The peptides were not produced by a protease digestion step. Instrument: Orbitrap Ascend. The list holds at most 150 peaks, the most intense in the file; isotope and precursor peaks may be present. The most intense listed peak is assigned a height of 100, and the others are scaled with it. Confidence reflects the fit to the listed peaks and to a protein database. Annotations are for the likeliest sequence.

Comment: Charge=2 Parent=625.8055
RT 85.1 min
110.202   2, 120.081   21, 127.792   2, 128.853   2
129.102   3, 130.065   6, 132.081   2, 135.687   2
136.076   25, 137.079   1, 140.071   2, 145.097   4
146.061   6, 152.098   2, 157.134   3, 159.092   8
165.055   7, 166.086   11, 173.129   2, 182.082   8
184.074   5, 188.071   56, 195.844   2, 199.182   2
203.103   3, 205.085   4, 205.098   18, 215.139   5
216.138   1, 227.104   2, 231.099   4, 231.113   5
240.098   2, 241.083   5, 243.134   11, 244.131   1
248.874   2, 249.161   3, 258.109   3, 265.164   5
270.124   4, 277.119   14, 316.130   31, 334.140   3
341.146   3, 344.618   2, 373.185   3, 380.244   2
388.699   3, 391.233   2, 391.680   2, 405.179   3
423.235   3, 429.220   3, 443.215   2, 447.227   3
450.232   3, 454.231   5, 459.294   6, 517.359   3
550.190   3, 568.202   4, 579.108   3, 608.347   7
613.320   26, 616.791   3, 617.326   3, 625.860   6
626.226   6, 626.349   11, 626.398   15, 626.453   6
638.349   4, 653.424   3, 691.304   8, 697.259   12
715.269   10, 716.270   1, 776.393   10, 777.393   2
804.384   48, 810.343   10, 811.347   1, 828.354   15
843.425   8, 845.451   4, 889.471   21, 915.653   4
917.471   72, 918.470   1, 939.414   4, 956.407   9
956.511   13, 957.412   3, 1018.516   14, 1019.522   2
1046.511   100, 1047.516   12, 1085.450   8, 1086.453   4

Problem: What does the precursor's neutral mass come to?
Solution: The neutral mass is 1249.596 Da, from (m/z − 1.00728) × 2.

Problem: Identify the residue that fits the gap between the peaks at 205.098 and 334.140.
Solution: Observed 129.042, residue mass 129.043, matched to glutamate (E).

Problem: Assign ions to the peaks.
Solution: 205.10 y(1) +W, 334.14 y(2) +E, 447.23 y(3) +L, 617.33 y(5) +GL, 373.19 b(3) +SER, 691.30 b(7), 804.38 b(8) +L, 917.47 b(9) +L, 1046.51 b(10) +E, 316.13 y(2)-H2O, 429.22 y(3)-H2O, 450.23 b(9)-H2O++, 776.39 a(8), 889.47 a(9), 1018.52 a(10), 616.79 precursor-H2O++, 159.09 W immonium, 777.39 a(8) 13C, 918.47 b(9) 13C, 1019.52 a(10) 13C, 1047.52 b(10) 13C

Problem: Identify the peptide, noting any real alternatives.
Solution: SERSSSGLLEW [99%]

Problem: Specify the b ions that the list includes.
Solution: b3, b7, b8, b9 and b10.

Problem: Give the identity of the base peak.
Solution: m/z 1046.511 represents b(10), namely the first 10 residues (SERSSSGLLE), charge 1+.